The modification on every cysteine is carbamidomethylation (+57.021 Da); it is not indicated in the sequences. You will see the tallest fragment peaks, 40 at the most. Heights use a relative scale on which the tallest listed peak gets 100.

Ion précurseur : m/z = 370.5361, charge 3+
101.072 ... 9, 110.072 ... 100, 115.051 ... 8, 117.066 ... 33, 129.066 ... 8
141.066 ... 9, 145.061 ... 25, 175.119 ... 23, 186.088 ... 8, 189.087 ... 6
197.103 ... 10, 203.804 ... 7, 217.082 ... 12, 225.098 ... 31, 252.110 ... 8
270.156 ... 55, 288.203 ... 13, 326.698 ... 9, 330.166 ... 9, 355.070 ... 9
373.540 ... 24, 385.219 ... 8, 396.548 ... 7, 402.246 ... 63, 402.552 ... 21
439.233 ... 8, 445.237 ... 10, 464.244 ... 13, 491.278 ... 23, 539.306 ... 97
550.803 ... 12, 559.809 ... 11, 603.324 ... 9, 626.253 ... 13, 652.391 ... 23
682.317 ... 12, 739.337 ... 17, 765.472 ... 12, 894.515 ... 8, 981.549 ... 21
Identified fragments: 175.119 [y(1)], 539.306 [y(4)], 270.156 [y(4)(2+)], 652.391 [y(5)], 326.698 [y(5)(2+)], 981.549 [y(8)], 491.278 [y(8)(2+)], 101.072 [a(1)], 110.072 [H immonium]
Possible peptides:
1. QQSNLARHR | more likely than not, 80%
2. something else | less likely, 20%
Precursor neutral mass: 1108.586 Da

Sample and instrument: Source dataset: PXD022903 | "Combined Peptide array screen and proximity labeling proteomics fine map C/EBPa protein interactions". Sample: Homo sapiens. Sample details: strain: NB4; material: cells; genotype: BirA* ligase only (control); extract: neutravidin pulldown of biotinylated proteins; method: BioID, label-free DDA, Q Exactive HF-X. The protease used was trypsin. MS/MS fragmentation: HCD.